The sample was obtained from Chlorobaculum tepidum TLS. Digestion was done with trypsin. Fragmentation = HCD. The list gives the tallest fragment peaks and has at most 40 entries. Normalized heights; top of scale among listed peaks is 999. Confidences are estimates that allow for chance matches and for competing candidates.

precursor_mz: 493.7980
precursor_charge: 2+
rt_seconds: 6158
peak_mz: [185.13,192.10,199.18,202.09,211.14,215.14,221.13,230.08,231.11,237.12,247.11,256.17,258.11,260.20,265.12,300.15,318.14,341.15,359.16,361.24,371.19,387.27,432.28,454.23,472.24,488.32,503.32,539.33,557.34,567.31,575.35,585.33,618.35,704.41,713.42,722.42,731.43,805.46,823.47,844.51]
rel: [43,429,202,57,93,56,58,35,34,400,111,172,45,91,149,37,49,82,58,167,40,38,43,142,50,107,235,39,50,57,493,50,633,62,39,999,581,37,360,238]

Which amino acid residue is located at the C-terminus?
That is lysine (K).

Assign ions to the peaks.
260.20 [y2], 361.24 [y3], 432.28 [y4], 503.32 [y5], 618.35 [y6], 731.43 [y7], 844.51 [y8], 256.17 [b3], 713.42 [y7-H2O], 258.11 [internal-DAA], 300.15 [internal-LDA], 359.16 [internal-DAAT], 371.19 [internal-LDAA]

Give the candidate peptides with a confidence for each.
AALLDAATLK
How sure: 99%
Alternatives: n/a
Apparently also in the isolation window: YTFSTLVR (2+, m/z 493.77): 265.12 [b2], 387.27 [y3], 488.32 [y4], 575.35 [y5], 722.42 [y6], 823.47 [y7]